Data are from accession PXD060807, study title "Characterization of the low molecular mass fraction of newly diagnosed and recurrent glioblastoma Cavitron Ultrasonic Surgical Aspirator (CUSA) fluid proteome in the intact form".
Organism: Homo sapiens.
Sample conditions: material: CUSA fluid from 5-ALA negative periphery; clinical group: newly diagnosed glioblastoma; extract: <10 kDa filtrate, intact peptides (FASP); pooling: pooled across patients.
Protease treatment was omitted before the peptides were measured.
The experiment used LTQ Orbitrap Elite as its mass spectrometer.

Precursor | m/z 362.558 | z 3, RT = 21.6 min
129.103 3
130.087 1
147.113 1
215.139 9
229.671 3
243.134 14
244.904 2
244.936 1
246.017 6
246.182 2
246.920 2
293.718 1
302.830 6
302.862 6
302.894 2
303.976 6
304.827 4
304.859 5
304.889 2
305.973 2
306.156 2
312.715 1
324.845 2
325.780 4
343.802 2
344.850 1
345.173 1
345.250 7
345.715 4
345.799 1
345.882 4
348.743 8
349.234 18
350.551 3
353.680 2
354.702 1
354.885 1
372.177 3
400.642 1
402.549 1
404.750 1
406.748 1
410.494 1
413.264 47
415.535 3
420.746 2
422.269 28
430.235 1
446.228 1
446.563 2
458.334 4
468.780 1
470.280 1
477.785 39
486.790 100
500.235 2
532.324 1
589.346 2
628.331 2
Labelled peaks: 486.790 -> y8^2+, 413.264 -> y7-18^2+, 477.785 -> y8-18^2+, 422.269 -> y7^2+, 349.234 -> y6-17^2+, 243.134 -> b2, 215.139 -> a2, 345.250 -> y3, 458.334 -> y4, 229.671 -> y4^2+, 129.103 -> y1-18, 372.177 -> b3, 628.331 -> b5, 246.182 -> y2, 306.156 -> b5-17^2+, 420.746 -> b7^2+, 500.235 -> b4, 470.280 -> b8^2+, 130.087 -> y1-17, 293.718 -> y5^2+, 147.113 -> y1
Ranking:
  IEEQKIVVK, 0.99
Modified residues: none; Formula: C49H88N12O15; Bond coverage: 8 of 8; Precursor neutral mass: 1084.652 Da